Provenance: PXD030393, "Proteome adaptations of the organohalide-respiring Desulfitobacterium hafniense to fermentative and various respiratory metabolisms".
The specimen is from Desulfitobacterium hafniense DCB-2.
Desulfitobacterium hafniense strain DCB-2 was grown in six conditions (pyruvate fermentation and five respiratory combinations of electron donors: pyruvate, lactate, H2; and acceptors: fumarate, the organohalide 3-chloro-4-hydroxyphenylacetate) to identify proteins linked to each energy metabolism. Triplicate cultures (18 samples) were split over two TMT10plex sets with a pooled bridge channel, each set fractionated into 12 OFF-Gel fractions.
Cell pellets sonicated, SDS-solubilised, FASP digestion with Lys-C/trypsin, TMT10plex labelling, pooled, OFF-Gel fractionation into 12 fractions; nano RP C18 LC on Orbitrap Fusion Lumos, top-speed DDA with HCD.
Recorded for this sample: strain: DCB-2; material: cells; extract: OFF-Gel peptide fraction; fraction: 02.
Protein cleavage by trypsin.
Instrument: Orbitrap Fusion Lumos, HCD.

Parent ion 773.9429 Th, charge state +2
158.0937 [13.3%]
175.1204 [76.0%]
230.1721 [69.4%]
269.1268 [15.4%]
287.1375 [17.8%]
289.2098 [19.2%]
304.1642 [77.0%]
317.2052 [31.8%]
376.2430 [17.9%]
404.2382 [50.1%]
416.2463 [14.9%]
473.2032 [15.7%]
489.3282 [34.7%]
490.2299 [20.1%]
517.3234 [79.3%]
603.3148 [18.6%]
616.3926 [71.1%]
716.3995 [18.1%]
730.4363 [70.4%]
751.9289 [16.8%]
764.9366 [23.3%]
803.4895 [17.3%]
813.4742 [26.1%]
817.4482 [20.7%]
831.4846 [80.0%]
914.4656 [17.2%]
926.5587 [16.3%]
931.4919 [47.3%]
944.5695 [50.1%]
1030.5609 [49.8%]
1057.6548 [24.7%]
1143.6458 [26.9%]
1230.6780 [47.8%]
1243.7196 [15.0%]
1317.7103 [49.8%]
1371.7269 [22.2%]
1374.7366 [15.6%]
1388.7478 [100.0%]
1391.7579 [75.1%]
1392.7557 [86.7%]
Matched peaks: y1 (175.1204), y2 (304.1642), y4 (490.2299), y5 (603.3148), y6 (716.3995), y7 (817.4482), y8 (931.4919), y9 (1030.5609), y10 (1143.6458), y11 (1230.6780), b1 (317.2052), b2 (404.2382), b3 (517.3234), b4 (616.3926), b5 (730.4363), b6 (831.4846), b7 (944.5695), b8 (1057.6548), b10 (1243.7196), y1-NH3 (158.0937), y2-NH3 (287.1375), y4-NH3 (473.2032), y8-NH3 (914.4656), b6-H2O (813.4742), b7-H2O (926.5587), a1 (289.2098), a2 (376.2430), a3 (489.3282), a6 (803.4895), precursor-H2O++ (764.9366), tag ion (230.1721)
Hits:
1. (+229.16)-SSLVNTLLGEER (0.99)
Modified residues: a TMT 6/10/11-plex tag on the N-terminus; Mass error: +9.5 ppm; Bond coverage: 10 of 11; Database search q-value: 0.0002; Neutral mass: 1545.871 Da